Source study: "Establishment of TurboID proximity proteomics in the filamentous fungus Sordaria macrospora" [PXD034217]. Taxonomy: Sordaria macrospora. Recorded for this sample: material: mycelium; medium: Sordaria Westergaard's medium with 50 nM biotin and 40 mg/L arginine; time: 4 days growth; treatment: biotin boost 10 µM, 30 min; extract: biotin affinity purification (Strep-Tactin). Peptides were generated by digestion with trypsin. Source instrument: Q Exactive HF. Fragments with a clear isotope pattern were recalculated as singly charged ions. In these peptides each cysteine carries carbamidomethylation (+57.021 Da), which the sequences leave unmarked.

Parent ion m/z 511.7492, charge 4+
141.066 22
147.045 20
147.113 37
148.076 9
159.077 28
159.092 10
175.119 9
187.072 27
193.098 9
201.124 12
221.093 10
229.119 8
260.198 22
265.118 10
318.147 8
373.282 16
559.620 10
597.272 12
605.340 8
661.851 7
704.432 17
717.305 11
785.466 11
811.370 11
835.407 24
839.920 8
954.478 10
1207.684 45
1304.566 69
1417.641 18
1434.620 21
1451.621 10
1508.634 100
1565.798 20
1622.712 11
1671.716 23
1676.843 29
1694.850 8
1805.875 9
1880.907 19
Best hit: YGET[+27.9949]GWDHREPSLDIIK, 75% / [+27.9949]-YGETGWDHREPSLDIIK, 5% / other, 20%
Positional isomers that this scan does not fully resolve.
Protein's organism: Sordaria macrospora; Observed mass: 2042.968 Da
Fragment matches, taking the likeliest candidate:
y1 147.113
imm. W 159.092
a2 193.098
b2 221.093
y2 260.198
y3 373.282
y11++ 661.851
y7 785.466
y10 1207.684
y13 1565.798
b14 1671.716
y14-H2O 1676.843
y14 1694.850
y15-H2O 1805.875
y16 1880.907